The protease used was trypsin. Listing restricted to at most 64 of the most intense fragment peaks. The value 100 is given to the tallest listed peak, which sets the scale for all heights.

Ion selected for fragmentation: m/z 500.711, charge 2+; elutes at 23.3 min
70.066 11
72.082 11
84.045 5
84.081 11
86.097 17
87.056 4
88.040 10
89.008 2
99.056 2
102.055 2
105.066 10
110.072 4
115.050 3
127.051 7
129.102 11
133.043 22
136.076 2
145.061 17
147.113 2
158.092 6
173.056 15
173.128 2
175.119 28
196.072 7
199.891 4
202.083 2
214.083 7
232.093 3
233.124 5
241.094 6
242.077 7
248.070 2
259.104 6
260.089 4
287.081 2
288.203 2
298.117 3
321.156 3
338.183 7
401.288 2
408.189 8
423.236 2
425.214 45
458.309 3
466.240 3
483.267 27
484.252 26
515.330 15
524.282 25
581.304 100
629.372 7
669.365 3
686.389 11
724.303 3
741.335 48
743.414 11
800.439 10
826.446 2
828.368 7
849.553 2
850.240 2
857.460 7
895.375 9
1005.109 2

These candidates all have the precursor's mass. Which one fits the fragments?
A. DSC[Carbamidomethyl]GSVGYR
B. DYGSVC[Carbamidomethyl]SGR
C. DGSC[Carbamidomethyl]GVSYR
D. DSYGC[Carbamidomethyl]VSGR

C, sequence DGSC[Carbamidomethyl]GVSYR. Matching b and y ions: 3 for A, 1 for B, 9 for C and 1 for D.

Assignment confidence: 99%
Fragment assignments: 175.119 = y1; 338.183 = y2; 425.214 = y3; 524.282 = y4; 581.304 = y5; 741.335 = y6; 828.368 = y7; 173.056 = b2; 260.089 = b3; 158.092 = y1-NH3; 321.156 = y2-NH3; 408.189 = y3-NH3; 724.303 = y6-NH3; 242.077 = b3-H2O; 88.040 = a1; 145.061 = a2; 232.093 = a3; 248.070 = internal-SC[Carbamidomethyl]; 72.082 = imm. V; 133.043 = imm. C(cam); 136.076 = imm. Y